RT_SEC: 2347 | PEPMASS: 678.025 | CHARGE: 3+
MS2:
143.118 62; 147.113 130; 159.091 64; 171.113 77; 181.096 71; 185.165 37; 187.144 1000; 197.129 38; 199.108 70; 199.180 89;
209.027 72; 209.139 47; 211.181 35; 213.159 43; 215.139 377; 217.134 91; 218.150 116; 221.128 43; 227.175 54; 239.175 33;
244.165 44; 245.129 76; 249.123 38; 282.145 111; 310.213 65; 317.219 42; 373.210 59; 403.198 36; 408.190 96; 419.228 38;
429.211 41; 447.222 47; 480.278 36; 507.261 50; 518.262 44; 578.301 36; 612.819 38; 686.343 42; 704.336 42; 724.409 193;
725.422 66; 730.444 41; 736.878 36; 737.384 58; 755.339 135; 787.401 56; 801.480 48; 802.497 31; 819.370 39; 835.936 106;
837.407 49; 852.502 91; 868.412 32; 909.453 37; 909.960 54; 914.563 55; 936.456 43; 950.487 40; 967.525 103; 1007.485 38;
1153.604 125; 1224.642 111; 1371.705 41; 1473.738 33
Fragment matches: y(1) +K = 147.113, y(2) +A = 218.150, y(3) +V = 317.219, y(4) +Y = 480.278, y(6) +PF = 724.409, y(7) +K = 852.502, y(8) +D = 967.525, y(9) +W = 1153.604, y(10) +A = 1224.642, y(10)(2+) = 612.819, y(11) +F = 1371.705, y(12)(2+) +T = 736.878, y(13)(2+) +T = 787.401, y(14)(2+) +P = 835.936, y(15)(2+) +F = 909.453, b(2) +TL = 215.139, y(8)-17 = 950.487, b(2)-18 = 197.129, a(2) = 187.144, int VA-28 = 143.118, int VA = 171.113, int PT-18 = 181.096, int PT = 199.108, int FP-28 = 217.134, int TF-28 = 221.128, int FP = 245.129, int TF = 249.123, int PFY = 408.190, int FPTT = 447.222, int PFYV = 507.261, int PTTFA = 518.262, int PFYVA = 578.301, int PTTFAW = 704.336, imm W = 159.091, y(12)(2+) iso1 = 737.384, y(15)(2+) iso1 = 909.960
Peptide call: TLFPTTFAWDKPFYVAK, probability 99%
Modifications: none
Chemical formula: C102H142N20O24
Explained intensity: 72%
Backbone bonds with an ion: 14 of 16
From protein: fumarate reductase (NADH) (M513_05825, A0A085NAE4)
Location: 416-432
Neutral mass: 2031.053 Da

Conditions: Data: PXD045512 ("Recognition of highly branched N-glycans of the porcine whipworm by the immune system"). The analysed material came from Trichuris suis. Cleaved with trypsin. The data come from Q Exactive.